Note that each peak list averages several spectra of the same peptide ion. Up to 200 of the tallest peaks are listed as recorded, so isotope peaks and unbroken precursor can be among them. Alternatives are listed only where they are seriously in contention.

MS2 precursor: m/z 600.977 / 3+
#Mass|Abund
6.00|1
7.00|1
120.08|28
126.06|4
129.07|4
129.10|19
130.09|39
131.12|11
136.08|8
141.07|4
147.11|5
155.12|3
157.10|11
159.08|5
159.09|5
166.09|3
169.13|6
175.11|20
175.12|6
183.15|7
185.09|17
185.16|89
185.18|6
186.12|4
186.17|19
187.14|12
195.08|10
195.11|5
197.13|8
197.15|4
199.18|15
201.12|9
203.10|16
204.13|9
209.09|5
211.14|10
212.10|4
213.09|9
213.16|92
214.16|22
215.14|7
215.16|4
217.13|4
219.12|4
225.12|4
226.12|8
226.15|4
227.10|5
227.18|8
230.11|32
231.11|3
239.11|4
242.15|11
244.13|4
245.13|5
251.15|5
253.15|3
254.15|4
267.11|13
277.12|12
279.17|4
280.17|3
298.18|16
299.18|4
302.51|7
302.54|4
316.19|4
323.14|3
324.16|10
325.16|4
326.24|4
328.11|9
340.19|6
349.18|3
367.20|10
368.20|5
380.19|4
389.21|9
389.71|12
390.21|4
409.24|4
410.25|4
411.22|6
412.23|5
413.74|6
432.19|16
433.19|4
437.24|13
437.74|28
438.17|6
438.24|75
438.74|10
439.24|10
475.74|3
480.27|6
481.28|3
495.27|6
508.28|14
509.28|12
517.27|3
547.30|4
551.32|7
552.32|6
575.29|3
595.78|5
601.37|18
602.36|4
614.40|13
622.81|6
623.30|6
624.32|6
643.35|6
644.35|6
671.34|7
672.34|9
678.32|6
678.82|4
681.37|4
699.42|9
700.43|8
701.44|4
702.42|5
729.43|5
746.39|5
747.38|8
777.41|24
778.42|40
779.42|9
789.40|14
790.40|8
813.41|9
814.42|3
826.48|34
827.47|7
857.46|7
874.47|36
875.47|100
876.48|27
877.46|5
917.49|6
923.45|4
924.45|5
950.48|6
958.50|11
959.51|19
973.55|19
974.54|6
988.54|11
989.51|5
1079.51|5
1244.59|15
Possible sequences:
1) TTILQPDDKPFIHEF [90%]
Explained intensity: 12%; Cleavages seen: 7 of 14
Annotation: imm F at 120.08 | a2 at 175.11 | b2-H2O at 185.09 | b3-H2O at 298.18 | b2 at 203.10 | y3 at 432.19 | y10 at 1244.59 | y6 at 789.40 | y2-H2O at 277.12 | y6 isotope at 790.40 | y11-NH3++ at 678.32 | y10++ at 622.81 | y7 at 917.49 | y10++ isotope at 623.30 | y3 isotope at 433.19 | b3 at 316.19 | b3-H2O isotope at 299.18 | y11-NH3++ isotope at 678.82 | y1 at 166.09

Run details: The sample was taken from Escherichia coli. Fragmented using HCD.